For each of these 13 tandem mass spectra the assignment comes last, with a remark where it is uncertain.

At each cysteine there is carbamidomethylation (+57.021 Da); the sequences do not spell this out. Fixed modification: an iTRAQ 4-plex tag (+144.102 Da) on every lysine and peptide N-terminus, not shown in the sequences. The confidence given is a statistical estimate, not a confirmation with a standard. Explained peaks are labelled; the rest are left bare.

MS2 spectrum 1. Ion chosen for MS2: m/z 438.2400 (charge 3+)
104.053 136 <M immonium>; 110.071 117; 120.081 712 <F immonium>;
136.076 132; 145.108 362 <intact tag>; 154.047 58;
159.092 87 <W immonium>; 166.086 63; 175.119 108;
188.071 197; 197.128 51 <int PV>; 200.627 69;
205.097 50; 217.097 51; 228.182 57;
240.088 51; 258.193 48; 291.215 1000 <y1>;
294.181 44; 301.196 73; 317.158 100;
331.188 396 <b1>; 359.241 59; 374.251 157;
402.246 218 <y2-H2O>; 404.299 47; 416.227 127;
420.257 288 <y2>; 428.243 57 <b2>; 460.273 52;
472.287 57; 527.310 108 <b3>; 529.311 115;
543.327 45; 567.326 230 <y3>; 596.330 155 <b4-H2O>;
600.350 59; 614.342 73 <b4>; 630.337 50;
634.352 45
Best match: WPVSMFEK as its M+1 isotope
Certainty: confident, 99%
Next best: none
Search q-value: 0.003
Measured neutral mass: 1311.698 Da (M+1 peak)

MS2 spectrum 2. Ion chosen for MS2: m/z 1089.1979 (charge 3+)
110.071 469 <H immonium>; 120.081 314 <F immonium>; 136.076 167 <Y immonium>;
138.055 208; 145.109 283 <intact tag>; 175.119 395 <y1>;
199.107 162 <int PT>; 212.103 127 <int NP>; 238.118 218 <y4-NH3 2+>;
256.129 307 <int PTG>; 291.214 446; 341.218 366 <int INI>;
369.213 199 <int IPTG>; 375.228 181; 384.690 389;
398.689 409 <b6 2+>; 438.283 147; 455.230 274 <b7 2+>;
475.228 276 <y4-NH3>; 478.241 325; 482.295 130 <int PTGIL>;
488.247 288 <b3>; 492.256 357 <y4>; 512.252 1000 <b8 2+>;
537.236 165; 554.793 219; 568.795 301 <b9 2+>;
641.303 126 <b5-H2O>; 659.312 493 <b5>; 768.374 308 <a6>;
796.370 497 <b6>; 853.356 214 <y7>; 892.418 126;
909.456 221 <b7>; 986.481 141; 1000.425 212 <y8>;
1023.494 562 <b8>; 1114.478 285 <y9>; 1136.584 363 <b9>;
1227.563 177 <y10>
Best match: DLDNGHINIPTGILFGSEINFSCNPGYR as its M+1 isotope
Certainty: probable, 90%
Next best: none
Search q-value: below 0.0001
Measured neutral mass: 3264.572 Da (M+1 peak)

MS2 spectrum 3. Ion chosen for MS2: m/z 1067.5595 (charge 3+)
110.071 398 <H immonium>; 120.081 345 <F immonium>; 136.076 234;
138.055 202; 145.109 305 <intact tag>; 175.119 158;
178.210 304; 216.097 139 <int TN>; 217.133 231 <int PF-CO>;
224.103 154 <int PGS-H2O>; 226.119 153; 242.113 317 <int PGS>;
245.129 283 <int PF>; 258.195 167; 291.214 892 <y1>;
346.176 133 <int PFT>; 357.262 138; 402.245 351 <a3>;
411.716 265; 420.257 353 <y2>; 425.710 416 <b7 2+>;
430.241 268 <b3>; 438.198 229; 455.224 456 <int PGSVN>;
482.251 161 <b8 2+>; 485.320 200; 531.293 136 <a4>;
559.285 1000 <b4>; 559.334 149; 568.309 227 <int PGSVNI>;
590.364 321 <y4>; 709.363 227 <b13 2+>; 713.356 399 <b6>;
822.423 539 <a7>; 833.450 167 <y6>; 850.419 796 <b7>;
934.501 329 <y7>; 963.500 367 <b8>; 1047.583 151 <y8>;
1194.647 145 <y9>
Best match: DGIEPGHIPGSVNIPFTEFLTNEGLEK as its M+2 isotope
Certainty: confident, 99%
Next best: none
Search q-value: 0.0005
Measured neutral mass: 3199.657 Da (M+2 peak)

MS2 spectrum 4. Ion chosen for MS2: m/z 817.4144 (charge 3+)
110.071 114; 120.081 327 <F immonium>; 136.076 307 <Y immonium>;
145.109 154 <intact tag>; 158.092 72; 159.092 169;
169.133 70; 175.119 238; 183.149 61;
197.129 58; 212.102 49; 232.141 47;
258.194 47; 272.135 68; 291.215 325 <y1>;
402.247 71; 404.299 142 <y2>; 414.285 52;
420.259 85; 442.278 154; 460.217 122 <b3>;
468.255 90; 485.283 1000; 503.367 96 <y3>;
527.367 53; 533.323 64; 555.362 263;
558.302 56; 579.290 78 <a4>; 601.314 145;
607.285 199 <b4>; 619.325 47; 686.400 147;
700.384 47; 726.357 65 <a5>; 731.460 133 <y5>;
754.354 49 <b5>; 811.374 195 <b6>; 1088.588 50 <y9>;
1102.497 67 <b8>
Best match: EDAFFGYQFLN(deam)GANPMVLK
Certainty: likely, 80%
Next best: EDAFFGYQFLNGAN(deam)PMVLK [unlikely, 10%]
Measured neutral mass: 2449.221 Da

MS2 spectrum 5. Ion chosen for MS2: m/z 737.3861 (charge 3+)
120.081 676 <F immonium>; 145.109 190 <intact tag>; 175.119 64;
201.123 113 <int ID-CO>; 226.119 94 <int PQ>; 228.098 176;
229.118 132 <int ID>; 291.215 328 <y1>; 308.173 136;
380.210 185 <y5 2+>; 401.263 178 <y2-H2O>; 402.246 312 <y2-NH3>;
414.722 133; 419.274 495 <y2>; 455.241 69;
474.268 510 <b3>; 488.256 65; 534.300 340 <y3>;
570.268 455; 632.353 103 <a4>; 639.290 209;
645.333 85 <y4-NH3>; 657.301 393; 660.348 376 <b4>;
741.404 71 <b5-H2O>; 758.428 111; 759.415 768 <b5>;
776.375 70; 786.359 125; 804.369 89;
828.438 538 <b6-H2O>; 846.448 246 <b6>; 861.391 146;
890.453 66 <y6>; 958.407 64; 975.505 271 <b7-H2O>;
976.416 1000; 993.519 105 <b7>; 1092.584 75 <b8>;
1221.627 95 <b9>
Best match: TIDWVSFVEVMPQN(deam)QK
Certainty: confident, 99%
Next best: none
Mass error: +1.4 ppm
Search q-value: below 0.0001
Measured neutral mass: 2209.136 Da

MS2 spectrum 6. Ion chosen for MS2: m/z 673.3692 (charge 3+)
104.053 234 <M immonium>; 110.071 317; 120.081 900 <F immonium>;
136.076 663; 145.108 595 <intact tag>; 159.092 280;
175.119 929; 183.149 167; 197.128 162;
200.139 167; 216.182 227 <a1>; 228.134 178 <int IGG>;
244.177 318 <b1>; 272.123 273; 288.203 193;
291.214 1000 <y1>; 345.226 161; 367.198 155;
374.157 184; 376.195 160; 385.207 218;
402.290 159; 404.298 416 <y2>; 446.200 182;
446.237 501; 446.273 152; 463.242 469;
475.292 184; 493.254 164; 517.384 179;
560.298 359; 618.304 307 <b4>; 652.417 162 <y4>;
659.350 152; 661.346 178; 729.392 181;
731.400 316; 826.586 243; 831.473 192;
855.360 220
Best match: VNEMIIGGGMAFTFLK as its M+2 isotope
Certainty: likely, 80%
Next best: another sequence or form [unlikely, 20%]
Measured neutral mass: 2017.086 Da (M+2 peak)

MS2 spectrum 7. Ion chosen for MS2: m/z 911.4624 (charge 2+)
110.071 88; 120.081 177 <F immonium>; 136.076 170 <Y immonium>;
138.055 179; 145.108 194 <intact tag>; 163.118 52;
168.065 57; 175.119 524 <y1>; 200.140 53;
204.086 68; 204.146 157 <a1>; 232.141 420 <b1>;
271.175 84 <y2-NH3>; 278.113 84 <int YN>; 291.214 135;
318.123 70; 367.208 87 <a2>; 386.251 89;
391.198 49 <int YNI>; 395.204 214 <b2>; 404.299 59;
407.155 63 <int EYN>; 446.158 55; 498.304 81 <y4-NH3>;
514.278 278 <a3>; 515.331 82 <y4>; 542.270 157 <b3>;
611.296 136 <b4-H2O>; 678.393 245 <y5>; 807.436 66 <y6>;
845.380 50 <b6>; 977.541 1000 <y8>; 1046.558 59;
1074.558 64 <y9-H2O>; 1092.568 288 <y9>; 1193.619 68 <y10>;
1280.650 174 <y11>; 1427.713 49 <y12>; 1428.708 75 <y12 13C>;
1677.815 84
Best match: SYFSTN(deam)GIEYNIIR
Certainty: confident, 99%
Next best: none
Mass error: +2.0 ppm
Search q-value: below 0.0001
Measured neutral mass: 1820.910 Da

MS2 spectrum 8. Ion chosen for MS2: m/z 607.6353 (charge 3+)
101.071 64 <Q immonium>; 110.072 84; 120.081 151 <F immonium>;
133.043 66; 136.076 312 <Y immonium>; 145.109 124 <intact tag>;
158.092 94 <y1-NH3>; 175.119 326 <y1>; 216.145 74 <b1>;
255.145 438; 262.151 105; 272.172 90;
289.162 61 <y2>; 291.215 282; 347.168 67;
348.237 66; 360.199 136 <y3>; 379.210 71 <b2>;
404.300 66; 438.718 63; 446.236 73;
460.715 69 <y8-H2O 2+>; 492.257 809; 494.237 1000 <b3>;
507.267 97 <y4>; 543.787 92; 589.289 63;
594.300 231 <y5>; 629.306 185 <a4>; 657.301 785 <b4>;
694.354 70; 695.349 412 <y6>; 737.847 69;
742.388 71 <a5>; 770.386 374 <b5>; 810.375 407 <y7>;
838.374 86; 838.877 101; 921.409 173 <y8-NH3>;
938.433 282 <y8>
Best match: AYDYLIQN(deam)TSFANR
Certainty: confident, 99%
Next best: none
Mass error: -1.2 ppm
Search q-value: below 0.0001
Measured neutral mass: 1819.884 Da

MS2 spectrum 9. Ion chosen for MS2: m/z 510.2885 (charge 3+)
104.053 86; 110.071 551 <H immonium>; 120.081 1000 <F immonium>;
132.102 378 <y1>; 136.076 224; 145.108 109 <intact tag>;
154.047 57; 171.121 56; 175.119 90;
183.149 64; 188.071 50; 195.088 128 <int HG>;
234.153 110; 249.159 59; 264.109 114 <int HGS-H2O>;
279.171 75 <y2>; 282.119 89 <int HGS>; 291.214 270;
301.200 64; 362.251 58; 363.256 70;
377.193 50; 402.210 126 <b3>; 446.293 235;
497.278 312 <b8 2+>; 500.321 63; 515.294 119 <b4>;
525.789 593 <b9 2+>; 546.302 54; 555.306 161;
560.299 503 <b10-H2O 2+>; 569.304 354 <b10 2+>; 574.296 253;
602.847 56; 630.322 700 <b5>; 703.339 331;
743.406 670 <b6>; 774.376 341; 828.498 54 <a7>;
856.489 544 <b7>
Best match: GEALDLLHGSLFL
Certainty: confident, 99%
Next best: none
Mass error: +1.2 ppm
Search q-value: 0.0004
Measured neutral mass: 1527.844 Da
Peptide ends: one end was not made by the enzyme

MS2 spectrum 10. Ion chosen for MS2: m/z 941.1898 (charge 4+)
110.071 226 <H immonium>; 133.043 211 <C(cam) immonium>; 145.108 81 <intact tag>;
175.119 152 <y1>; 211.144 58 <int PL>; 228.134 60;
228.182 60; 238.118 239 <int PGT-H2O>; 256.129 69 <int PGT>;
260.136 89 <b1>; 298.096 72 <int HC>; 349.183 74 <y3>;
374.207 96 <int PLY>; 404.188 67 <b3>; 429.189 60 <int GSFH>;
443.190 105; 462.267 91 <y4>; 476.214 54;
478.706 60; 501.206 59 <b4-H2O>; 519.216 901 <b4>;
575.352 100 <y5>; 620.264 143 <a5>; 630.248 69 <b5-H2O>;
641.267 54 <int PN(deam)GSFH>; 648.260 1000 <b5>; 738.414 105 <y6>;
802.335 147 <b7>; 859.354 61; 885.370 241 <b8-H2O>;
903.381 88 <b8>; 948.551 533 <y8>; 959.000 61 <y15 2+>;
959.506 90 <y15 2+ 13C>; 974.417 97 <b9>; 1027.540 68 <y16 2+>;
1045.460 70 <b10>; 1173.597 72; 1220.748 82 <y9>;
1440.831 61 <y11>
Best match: DGSDEPGTAACPN(deam)GSFHCTNTGYKPLYILSSR
Certainty: likely, 80%
Next best: another sequence or form [unlikely, 20%]
Measured neutral mass: 3760.730 Da

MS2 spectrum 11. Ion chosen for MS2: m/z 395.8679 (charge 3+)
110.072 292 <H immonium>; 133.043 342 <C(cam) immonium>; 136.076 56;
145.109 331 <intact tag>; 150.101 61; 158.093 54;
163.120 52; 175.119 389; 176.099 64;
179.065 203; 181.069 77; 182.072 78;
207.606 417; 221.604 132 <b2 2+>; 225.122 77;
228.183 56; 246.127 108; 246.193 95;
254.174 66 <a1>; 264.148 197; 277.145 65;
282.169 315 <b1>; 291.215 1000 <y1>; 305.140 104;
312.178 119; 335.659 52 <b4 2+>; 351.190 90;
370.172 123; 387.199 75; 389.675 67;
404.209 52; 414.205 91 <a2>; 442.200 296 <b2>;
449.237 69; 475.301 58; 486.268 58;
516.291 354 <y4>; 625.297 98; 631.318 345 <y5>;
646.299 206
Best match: HCLDN(-nh3)GAK
Certainty: possible, 60%
Next best: another sequence or form [possible, 40%]
Measured neutral mass: 1184.582 Da

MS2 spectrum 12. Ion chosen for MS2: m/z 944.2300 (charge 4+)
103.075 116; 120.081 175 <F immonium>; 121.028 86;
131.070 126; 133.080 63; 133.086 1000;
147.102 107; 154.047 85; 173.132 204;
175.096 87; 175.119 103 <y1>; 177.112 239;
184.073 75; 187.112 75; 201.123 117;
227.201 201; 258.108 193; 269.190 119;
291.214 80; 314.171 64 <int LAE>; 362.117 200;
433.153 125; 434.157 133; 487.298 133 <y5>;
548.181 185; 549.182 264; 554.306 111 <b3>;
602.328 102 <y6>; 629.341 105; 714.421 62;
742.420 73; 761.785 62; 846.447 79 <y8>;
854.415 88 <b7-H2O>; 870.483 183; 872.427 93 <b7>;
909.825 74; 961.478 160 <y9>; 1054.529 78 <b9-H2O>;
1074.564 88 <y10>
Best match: YFVSSGSVTVNADSSVQLLAEEAVTLDMLDLGAAR as its M+1 isotope
Certainty: possible, 40%
Next best: YFVSSGSVTVN(deam)ADSSVQLLAEEAVTLDMLDLGAAR [unlikely, 15%]; another sequence or form [possible, 45%]
Measured neutral mass: 3772.891 Da (M+1 peak)

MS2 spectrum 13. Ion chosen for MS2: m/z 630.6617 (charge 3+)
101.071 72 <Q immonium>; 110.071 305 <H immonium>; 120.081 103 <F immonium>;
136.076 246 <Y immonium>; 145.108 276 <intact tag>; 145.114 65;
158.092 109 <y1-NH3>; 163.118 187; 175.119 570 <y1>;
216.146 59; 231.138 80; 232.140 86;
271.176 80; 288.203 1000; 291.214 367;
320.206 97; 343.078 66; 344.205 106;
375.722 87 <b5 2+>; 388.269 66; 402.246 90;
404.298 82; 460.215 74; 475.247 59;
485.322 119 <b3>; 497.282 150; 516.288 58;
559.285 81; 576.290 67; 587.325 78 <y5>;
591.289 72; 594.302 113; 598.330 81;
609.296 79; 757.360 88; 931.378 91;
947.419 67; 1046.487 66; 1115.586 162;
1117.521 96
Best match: VIQHQYQFN(deam)NLGQR
Certainty: unlikely, 25%
Next best: SNSRNNRVMVEGVGAR [unlikely, 5%]; another sequence or form [likely, 70%]
Measured neutral mass: 1888.963 Da

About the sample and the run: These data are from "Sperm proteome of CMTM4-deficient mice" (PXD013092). Sampled organism(s): Mus musculus. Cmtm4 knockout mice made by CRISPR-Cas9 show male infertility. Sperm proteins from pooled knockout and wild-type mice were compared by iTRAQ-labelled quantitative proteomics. Conditions of this sample: material: sperm; itraq mix: Cmtm4 knockout and wild type. Enzymatic digestion was performed using trypsin. The mass spectrometer was Q Exactive.